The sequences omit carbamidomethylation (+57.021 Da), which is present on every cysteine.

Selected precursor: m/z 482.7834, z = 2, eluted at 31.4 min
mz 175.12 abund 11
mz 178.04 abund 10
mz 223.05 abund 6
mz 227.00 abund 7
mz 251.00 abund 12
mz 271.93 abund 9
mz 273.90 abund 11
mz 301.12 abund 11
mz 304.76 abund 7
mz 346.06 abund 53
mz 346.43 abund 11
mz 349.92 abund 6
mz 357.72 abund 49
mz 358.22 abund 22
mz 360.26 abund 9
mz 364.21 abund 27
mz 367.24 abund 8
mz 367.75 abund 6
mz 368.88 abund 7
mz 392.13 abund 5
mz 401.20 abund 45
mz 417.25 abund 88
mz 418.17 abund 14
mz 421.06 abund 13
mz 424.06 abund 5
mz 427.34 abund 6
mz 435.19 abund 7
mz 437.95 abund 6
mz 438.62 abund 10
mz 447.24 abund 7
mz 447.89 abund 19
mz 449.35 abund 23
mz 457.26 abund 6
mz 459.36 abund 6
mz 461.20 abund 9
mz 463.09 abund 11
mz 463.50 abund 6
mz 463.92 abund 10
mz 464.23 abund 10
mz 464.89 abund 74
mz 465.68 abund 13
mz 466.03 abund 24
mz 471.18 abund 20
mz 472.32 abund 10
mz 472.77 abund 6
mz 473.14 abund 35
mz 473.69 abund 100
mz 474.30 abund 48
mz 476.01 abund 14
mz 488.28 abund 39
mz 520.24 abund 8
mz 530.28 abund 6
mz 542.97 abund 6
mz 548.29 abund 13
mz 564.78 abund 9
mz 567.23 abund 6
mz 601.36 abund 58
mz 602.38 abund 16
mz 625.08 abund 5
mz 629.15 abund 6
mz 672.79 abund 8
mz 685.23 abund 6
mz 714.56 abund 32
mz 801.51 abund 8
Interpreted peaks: y1 (175.12) | y3 (360.26) | y4 (417.25) | y5 (488.28) | y6 (601.36) | y7 (714.56) | y7^2 (357.72) | y8 (801.51) | y8^2 (401.20) | b2 (251.00) | b3 (364.21) | b5 (548.29) | b4-H2O (459.36) | b5-H2O (530.28) | a2 (223.05) | p-H2O^2 (473.69) | y4 iso1 (418.17) | y6 iso1 (602.38)
Proposed peptides:
  YSLLAGGKR - secure, 99%
Modified residues: none; Monoisotopic mass: 963.5502 Da; Mass error: +2.2 ppm; Intensity explained: 46%; Cleavages seen: 7 of 8; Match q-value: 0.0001; Precursor neutral mass: 963.552 Da

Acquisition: The sample is from Arabidopsis thaliana. The sample: strain: Col-0; material: seedlings; time: 12 days growth; extract: Strep-Tactin affinity purification of TST-AGO1 complexes. Enzyme: trypsin. MS instrument: Orbitrap Fusion | fragmentation: CID. Expect fragment mass errors of up to 0.5 m/z.